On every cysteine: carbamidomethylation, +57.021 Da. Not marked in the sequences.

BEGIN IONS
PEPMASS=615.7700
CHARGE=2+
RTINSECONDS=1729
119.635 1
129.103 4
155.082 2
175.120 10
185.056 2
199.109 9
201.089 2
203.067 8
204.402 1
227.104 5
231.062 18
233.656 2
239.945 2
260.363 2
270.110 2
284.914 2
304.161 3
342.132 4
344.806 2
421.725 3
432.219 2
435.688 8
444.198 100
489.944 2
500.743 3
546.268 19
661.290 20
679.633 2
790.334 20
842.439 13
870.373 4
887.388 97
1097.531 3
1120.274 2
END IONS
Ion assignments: 175.120 = y1 | 304.161 = y2 | 432.219 = y3 | 546.268 = y4 | 661.290 = y5 | 790.334 = y6 | 887.388 = y7 | 444.198 = y7^2+ | 500.743 = y8^2+ | 231.062 = b2 | 870.373 = y7-NH3 | 435.688 = y7-NH3^2+ | 203.067 = a2 | 199.109 = internal-PE-CO | 227.104 = internal-PE | 342.132 = internal-PED
Suggested sequence: DDLPEDNQER
How sure: confident
Other possibilities: none close
Chemical formula: C48H75N15O23
Explained intensity: 87%
Bonds covered: 8 of 9
Species: Homo sapiens
Observed mass: 1229.525 Da
Order not fixed by the main ion series: none

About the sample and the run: The specimen is from Homo sapiens. Fragmentation by HCD.